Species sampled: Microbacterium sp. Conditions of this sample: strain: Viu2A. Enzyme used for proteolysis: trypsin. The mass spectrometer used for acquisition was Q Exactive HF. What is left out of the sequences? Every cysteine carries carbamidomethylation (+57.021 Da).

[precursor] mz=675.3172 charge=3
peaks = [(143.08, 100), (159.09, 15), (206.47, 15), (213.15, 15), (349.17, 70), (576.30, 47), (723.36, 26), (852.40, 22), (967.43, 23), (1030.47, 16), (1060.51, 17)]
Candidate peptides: {"AAASDERAWVDEFGAVSDK": "90%"}
Formula: C87H130N24O32
Theoretical neutral mass: 2022.9283 Da
Error: +0.7 ppm
Share of listed intensity explained: 83%
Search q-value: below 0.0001
Neutral mass: 2022.930 Da
Order not shown by the fragments: A3-V10, G14-V16, S17-K19
Peaks accounted for:
  349.17 y3
  576.30 y6
  723.36 y7
  852.40 y8
  967.43 y9
  143.08 b2
  159.09 immonium W